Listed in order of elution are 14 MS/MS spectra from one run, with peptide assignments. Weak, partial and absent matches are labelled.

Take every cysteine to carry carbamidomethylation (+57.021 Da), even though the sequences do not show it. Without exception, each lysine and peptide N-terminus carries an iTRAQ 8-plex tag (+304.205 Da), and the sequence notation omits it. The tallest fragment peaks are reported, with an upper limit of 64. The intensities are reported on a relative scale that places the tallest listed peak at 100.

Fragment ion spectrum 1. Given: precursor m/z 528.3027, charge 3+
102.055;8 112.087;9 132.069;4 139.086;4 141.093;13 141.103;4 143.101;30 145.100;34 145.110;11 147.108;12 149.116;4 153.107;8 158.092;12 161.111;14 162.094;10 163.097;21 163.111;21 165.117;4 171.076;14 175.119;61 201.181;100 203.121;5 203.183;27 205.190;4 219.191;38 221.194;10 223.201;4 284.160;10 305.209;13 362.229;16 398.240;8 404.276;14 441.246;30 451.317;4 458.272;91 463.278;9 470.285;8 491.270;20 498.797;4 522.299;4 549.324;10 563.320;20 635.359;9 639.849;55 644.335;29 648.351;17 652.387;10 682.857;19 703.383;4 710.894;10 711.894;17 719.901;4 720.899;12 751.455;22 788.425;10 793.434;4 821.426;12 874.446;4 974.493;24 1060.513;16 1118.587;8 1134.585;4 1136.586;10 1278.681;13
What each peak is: no assignments
Sequence: no confident match

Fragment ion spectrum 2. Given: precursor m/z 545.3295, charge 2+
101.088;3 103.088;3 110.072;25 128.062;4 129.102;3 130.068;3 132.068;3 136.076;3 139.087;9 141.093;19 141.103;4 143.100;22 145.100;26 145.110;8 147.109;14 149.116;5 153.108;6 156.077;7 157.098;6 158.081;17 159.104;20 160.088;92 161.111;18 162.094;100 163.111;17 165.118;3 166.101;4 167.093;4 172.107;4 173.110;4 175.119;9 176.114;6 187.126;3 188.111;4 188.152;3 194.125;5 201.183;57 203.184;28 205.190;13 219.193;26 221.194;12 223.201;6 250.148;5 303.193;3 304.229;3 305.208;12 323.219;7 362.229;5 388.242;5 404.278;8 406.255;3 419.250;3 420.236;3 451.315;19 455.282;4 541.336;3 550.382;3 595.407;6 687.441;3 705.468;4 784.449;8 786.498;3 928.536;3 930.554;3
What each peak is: no assignments
Sequence: unknown

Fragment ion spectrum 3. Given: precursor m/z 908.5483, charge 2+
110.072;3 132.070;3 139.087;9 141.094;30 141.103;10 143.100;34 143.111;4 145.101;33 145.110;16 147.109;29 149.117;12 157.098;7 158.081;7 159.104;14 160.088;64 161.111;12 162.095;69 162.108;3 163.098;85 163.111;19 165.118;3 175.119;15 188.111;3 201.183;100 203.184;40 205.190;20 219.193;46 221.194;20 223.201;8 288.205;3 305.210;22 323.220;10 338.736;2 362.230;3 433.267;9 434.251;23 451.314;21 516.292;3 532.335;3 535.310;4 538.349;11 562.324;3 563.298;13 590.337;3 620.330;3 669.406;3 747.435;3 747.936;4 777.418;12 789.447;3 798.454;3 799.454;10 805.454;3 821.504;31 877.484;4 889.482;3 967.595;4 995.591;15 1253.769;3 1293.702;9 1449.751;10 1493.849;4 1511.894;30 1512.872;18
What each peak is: 451.31: y1 +K, 538.35: y2 +S, 821.50: y5 +PSV, 1253.77: y6 +K, 434.25: b1 +E, 563.30: b2 +E, 995.59: b3 +K, 590.34: b5++ +PS, 535.31: a2, 967.60: a3, 305.21: cleaved tag
Sequence: EEKPSVSK [90%]
Cleavages seen: 6 of 7
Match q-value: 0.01
Species: Homo sapiens
Order not fixed by the main ion series: P4-S5

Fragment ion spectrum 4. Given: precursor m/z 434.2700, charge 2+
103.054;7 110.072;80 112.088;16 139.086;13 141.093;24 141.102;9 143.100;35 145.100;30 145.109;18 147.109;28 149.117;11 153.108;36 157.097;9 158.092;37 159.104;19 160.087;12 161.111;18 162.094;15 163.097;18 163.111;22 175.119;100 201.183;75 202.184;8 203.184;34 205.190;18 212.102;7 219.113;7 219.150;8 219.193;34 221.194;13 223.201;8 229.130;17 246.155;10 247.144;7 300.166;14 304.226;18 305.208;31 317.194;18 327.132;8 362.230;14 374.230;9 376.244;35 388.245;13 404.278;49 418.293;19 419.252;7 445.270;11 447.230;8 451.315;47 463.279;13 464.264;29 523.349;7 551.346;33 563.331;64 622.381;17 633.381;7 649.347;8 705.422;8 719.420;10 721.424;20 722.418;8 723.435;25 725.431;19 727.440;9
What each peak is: no assignments
Sequence: no peptide assigned

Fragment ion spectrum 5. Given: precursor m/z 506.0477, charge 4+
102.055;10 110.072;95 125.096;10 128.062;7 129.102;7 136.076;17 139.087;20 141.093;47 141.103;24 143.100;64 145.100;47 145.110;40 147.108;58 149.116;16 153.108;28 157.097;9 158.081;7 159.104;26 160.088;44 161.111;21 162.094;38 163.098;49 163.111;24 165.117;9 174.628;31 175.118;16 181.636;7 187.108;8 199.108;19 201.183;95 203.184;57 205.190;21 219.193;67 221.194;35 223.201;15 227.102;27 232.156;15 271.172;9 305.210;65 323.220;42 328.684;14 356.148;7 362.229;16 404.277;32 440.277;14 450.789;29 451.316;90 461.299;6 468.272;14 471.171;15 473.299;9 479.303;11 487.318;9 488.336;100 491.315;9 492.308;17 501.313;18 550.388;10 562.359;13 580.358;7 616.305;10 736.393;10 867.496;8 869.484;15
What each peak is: 451.32: y1 +K, 550.39: y2 +V, 468.27: b1 +Y, 450.79: b2++ +K, 501.31: b3++ +T, 736.39: b7++, 492.31: b3-H2O++, 440.28: a1, 102.06: immonium E, 136.08: immonium Y, 305.21: cleaved tag
Sequence: YKTPEEDVK [90%]
Cleavages seen: 5 of 8
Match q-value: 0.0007
Species: Homo sapiens
Order not fixed by the main ion series: P4-D7

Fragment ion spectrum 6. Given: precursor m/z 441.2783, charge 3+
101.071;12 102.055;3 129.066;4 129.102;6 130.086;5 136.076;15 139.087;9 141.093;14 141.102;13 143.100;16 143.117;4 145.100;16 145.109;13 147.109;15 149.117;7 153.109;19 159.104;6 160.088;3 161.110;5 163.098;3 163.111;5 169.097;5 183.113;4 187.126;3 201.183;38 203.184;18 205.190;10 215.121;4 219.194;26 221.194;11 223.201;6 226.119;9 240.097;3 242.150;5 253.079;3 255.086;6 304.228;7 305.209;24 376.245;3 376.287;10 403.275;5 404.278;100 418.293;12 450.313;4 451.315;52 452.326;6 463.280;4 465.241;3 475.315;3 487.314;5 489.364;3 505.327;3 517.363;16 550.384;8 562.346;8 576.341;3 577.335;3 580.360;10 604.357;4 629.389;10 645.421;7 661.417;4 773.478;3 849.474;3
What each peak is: 451.32: y1 +K, 580.36: y2 +E, 404.28: b1 +V, 629.39: b4 +PAG, 562.35: y2-H2O, 376.29: a1, 661.42: parent++, 226.12: int. PAG, 242.15: int. AGL, 102.06: immonium E
Sequence: VPAGLEK [60%]

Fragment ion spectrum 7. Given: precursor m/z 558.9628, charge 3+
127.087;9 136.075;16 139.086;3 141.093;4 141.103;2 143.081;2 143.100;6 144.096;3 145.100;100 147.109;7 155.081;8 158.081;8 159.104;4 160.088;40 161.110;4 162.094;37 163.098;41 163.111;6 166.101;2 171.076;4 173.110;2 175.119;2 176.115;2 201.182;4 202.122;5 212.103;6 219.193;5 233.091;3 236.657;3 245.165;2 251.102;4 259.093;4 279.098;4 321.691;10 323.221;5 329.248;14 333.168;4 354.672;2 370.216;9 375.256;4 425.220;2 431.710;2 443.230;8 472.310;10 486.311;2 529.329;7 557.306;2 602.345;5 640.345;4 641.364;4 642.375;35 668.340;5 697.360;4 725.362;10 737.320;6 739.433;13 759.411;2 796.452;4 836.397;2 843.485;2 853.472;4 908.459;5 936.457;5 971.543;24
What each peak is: no assignments
Sequence: not identified

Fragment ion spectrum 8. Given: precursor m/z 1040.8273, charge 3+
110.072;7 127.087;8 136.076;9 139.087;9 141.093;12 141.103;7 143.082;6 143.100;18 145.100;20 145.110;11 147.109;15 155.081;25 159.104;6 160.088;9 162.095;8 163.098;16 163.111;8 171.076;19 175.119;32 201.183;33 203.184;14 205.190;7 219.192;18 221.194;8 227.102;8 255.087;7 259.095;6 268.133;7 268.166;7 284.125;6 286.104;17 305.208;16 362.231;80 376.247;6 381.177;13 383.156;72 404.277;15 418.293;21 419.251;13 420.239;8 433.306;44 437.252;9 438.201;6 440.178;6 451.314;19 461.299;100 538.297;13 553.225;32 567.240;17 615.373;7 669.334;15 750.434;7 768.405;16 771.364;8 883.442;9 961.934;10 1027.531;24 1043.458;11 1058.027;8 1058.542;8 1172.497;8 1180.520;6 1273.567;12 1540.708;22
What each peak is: no assignments
Sequence: unknown

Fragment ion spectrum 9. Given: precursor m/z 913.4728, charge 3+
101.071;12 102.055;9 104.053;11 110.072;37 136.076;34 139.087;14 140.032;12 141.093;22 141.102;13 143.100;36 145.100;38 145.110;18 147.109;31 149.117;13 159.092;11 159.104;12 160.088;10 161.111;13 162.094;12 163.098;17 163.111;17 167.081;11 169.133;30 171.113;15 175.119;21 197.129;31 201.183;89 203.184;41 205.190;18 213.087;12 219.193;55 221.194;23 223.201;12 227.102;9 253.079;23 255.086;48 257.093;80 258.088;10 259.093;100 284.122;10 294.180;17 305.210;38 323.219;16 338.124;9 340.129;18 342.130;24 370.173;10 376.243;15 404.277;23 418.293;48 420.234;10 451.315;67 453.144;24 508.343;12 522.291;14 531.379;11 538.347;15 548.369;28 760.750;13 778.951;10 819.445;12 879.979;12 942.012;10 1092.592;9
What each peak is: no assignments
Sequence: unidentified

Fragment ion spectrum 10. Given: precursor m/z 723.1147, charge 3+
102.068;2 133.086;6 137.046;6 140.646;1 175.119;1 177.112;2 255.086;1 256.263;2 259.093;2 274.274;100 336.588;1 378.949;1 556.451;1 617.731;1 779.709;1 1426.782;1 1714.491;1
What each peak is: no assignments
Sequence: no peptide assigned

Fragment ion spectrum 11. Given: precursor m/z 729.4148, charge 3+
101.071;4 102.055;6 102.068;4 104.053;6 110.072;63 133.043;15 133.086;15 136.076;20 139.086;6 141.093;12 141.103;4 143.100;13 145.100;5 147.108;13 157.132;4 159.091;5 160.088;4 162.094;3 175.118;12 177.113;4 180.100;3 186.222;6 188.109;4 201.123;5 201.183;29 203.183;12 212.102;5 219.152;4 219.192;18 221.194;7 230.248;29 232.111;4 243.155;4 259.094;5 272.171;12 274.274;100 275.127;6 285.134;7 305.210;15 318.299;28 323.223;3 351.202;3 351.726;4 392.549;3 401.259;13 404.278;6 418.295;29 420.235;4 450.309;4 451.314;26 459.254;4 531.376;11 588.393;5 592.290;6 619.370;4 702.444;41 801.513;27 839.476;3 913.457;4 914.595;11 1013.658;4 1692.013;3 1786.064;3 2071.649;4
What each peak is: 175.12: y1 +R, 459.25: y8++, 418.30: b1 +L, 531.38: b2 +I, 702.44: b4 +NG, 801.51: b5 +V, 101.07: immonium Q, 305.21: cleaved tag
Sequence: LINGVRSPQTRQAGQTR [75%]

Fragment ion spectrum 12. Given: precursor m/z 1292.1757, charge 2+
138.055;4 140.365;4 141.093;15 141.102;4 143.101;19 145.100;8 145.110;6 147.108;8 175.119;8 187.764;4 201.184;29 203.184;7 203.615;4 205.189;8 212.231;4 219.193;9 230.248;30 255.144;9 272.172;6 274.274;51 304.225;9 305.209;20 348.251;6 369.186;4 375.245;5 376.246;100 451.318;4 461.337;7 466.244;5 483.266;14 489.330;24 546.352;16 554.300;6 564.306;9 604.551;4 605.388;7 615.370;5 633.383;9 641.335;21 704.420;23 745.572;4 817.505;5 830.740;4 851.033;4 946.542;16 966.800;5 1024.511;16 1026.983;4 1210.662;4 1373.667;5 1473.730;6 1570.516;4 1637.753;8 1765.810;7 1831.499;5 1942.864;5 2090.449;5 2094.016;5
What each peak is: no assignments
Sequence: no peptide assigned

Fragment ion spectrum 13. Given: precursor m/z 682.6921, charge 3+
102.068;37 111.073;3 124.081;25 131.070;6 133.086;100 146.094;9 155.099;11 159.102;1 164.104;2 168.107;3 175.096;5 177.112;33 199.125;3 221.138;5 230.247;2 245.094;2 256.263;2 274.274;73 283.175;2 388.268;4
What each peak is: no assignments
Sequence: unknown

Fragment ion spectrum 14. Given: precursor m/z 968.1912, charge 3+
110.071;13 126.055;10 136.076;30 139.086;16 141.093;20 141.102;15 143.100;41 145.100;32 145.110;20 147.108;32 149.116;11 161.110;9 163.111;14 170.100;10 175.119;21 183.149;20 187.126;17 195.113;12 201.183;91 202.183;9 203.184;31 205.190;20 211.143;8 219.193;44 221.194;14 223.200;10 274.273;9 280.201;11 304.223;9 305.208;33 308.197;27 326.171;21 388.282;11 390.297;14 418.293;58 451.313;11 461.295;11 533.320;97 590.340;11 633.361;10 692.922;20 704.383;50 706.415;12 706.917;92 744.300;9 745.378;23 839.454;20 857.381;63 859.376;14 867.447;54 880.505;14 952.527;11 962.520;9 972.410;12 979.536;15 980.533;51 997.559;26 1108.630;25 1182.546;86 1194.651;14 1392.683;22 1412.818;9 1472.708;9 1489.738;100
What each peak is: no assignments
Sequence: unknown
Several fragments fit a peptide of similar m/z: LDGNYLKPPIPLDLMMCFR (3+), giving 175.12: y1, 533.32: b2, 704.38: b4, 744.30: y5, 857.38: y6, 867.45: b5, 972.41: y7, 980.53: b6, 1182.55: y9, 1392.68: y11, 1489.74: y12

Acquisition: Derived from Homo sapiens. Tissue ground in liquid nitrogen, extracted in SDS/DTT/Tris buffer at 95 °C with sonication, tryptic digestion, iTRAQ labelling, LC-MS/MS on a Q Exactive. Conditions of this sample: material: uterosacral ligament connective tissue. Protease for the digest: trypsin. Instrument of acquisition: Q Exactive.